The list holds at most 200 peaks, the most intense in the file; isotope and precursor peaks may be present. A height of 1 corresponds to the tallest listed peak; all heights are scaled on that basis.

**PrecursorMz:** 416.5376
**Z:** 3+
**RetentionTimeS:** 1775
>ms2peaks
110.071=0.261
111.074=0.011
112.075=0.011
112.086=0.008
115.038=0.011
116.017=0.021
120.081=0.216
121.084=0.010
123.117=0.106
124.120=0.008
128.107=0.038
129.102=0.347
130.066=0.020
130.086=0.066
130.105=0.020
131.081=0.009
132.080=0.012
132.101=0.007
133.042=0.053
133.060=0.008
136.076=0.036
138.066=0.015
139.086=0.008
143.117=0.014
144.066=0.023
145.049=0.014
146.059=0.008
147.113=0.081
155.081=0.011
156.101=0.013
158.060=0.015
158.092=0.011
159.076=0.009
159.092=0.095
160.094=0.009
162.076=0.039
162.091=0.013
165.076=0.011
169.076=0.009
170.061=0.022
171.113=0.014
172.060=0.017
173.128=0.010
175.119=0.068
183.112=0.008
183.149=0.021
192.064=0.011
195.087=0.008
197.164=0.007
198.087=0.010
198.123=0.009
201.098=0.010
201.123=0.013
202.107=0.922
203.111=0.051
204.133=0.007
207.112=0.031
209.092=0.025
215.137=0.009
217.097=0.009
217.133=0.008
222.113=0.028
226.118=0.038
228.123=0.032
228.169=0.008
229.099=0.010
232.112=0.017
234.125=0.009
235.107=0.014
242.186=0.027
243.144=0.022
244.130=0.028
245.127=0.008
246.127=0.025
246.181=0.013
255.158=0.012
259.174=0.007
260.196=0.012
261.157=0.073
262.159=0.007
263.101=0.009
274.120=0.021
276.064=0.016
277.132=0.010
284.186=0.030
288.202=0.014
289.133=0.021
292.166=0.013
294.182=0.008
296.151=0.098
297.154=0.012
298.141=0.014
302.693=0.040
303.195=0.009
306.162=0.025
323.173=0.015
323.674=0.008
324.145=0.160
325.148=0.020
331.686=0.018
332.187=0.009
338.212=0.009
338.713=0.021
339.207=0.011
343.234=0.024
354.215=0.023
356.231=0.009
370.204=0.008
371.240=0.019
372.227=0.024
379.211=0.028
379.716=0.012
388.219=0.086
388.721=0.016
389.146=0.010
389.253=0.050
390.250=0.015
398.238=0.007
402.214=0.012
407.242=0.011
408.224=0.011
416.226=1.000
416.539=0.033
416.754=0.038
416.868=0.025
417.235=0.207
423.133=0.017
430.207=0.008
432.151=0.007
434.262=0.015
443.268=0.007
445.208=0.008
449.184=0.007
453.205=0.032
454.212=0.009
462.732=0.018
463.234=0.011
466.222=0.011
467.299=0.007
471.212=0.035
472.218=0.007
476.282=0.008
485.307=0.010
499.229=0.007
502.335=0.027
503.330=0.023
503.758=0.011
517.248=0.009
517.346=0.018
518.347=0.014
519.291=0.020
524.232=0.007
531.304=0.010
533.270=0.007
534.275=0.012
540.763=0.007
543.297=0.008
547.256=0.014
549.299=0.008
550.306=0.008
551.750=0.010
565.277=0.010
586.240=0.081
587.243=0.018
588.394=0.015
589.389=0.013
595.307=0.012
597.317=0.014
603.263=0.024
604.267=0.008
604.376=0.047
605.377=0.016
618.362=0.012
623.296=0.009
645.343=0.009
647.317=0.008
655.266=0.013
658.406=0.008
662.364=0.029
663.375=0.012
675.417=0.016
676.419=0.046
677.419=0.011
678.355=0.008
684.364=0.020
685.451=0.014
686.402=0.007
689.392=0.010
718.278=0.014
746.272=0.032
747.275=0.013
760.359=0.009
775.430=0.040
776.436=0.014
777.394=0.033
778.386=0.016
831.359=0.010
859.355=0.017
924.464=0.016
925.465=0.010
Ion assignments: 147.113: y1 | 261.157: y2 | 131.081: y2^2+ | 389.253: y3 | 502.335: y4 | 662.364: y5 | 331.686: y5^2+ | 777.394: y6 | 924.464: y7 | 462.732: y7^2+ | 324.145: b2 | 471.212: b3 | 586.240: b4 | 746.272: b5 | 859.355: b6 | 129.102: y1-H2O | 130.086: y1-NH3 | 243.144: y2-H2O | 244.130: y2-NH3 | 371.240: y3-H2O | 372.227: y3-NH3 | 485.307: y4-NH3 | 645.343: y5-NH3 | 323.173: y5-NH3^2+ | 760.359: y6-NH3 | 547.256: y8-NH3^2+ | 453.205: b3-H2O | 296.151: a2 | 718.278: a5 | 831.359: a6 | 416.539: precursor^3+ | 356.231: LKN internal | 389.146: DC[Carbamidomethyl]L internal | 402.214: C[Carbamidomethyl]LK internal | 423.133: FDC[Carbamidomethyl] internal | 449.184: WFD internal | 517.248: DC[Carbamidomethyl]LK internal | 110.071: imm(H) | 120.081: imm(F) | 133.042: imm(C(cam)) | 159.092: imm(W) | 111.074: imm(H) iso1 | 121.084: imm(F) iso1 | 130.105: y1-H2O iso1 | 160.094: imm(W) iso1 | 262.159: y2 iso1 | 297.154: a2 iso1 | 323.674: y5-NH3^2+ iso1 | 325.148: b2 iso1 | 332.187: y5^2+ iso1 | 454.212: b3-H2O iso1 | 463.234: y7^2+ iso1 | 472.218: b3 iso1 | 587.243: b4 iso1 | 747.275: b5 iso1 | 925.465: y7 iso1
Top candidate: HWFDC[Carbamidomethyl]LKNK
Chance of being right: 99%
Mods: carbamidomethylation on C5 | Monoisotopic mass: 1246.5917 Da | Mass error: -0.6 ppm | Share of listed intensity explained: 34% | Cleavages seen: 7 of 8 | Measured neutral mass: 1246.591 Da | Order not shown by the fragments: H1-W2

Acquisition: Peptide fragmentation: HCD. Sample: chemically synthesised peptides.